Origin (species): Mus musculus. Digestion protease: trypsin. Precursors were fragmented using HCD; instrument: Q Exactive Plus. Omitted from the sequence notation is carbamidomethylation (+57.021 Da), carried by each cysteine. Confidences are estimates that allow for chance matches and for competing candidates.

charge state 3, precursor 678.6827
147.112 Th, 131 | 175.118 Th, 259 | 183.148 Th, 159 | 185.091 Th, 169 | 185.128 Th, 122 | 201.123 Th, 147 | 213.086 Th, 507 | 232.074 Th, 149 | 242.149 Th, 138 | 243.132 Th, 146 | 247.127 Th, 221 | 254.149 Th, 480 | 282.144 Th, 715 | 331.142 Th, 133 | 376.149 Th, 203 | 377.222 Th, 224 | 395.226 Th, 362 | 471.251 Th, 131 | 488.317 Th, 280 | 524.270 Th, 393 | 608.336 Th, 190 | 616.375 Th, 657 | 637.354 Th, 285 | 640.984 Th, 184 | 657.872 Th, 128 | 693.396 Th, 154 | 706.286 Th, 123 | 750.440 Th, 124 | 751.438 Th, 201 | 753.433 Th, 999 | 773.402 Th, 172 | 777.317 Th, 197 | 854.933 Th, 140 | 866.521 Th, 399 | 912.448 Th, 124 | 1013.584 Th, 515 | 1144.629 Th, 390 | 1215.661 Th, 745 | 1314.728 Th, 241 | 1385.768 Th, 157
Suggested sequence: LPDYCAVAMFIHQLLSR (0.99)
Elemental formula: C92H144N24O24S2; Calculated mass: 2033.0227 Da; Bonds covered: 14 of 16; Source protein: Ectonucleoside triphosphate diphosphohydrolase 2 (Entpd2, O55026); Protein positions: 395-411; Order not shown by the fragments: L14-S16
Annotated peaks:
- 175.118: y1 +R
- 488.317: y4 +LLS
- 616.375: y5 +Q
- 753.433: y6 +H
- 377.222: y6^2+
- 866.521: y7 +I
- 1013.584: y8 +F
- 1144.629: y9 +M
- 1215.661: y10 +A
- 608.336: y10^2+
- 1314.728: y11 +V
- 657.872: y11^2+
- 1385.768: y12 +A
- 693.396: y12^2+
- 773.402: y13^2+ +C
- 854.933: y14^2+ +Y
- 912.448: y15^2+ +D
- 640.984: y16^3+ +P
- 183.148: a2
- 185.091: int(PD-CO)
- 201.123: int(LS)
- 213.086: int(PD)
- 232.074: int(CA)
- 242.149: int(QL)
- 331.142: int(CAV)
- 376.149: int(PDY)
- 706.286: int(PDYCAV)